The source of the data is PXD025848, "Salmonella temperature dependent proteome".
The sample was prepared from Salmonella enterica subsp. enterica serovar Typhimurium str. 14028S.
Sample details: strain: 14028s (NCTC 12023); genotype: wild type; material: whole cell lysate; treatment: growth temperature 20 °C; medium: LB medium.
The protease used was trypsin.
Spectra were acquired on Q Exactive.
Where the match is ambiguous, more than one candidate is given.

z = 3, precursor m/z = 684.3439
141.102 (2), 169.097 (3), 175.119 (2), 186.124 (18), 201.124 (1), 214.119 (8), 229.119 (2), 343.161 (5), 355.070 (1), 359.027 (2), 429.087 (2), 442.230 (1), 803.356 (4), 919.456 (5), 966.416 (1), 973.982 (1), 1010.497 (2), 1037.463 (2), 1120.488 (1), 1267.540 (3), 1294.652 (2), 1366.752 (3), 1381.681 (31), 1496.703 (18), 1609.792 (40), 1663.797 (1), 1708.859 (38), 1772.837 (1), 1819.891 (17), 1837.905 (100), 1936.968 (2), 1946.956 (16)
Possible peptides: {"NVEVLDSGARGSTNTFVER": "secure, 99%"}
Modified residues: none; Calculated monoisotopic mass: 2050.0079 Da; Explained intensity: 87%; Bond coverage: 9 of 18; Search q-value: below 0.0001; Neutral mass: 2050.010 Da; Residues whose order the peaks leave open: G8-R10, G11-E18
Annotation: [(175.12, "y1"), (1010.50, "y9"), (1294.65, "y12"), (1381.68, "y13"), (1496.70, "y14"), (1609.79, "y15"), (1708.86, "y16"), (1837.91, "y17"), (919.46, "y17^2"), (1936.97, "y18"), (214.12, "b2"), (343.16, "b3"), (442.23, "b4"), (1819.89, "y17-H2O"), (186.12, "a2"), (201.12, "int VE-CO"), (229.12, "int VE")]